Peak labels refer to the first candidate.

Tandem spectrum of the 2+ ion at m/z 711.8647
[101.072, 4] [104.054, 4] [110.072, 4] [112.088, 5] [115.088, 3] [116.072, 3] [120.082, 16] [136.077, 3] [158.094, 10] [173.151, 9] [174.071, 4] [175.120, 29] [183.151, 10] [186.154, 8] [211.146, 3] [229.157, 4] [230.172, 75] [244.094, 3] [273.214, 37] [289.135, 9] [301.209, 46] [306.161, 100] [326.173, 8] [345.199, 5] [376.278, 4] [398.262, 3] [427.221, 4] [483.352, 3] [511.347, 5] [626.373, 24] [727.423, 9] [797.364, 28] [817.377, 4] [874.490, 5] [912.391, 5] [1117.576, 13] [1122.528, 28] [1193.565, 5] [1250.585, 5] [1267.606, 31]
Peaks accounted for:
175.120,y1
306.161,y2
797.364,y6
912.391,y7
1122.528,y9
301.209,b1
398.262,b2
511.347,b3
626.373,b4
727.423,b5
874.490,b6
1117.576,b8
158.094,y1-NH3
289.135,y2-NH3
273.214,a1
483.352,a3
183.151,internal PI-CO
211.146,internal PI
244.094,internal QD
326.173,internal PID
427.221,internal PIDT
101.072,Q immonium
104.054,M immonium
112.088,R-NH3 immonium
120.082,F immonium
230.172,whole tag
Proposed sequence: [+229.1629]-APIDTFQDMR
Probability: 0.99
Close rivals: none
Calculated mass: 1421.7176 Da | Precursor error: -1.9 ppm | Matched intensity: 84% | Source protein: Glutamine synthetase (glnA1, Q0K990) | Position in protein: 186-195 | Protein's organism: Cupriavidus necator | Cleavage: one end was not made by the enzyme | Residues the ladder does not order: Q7-D8

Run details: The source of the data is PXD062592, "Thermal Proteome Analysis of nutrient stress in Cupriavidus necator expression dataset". The sample comes from Cupriavidus necator H16. Recorded for this sample: strain: H16; material: cells. Enzymatic digestion was performed using trypsin. Which instrument? Q Exactive. The software merged each recognised isotope cluster into one peak at charge 1.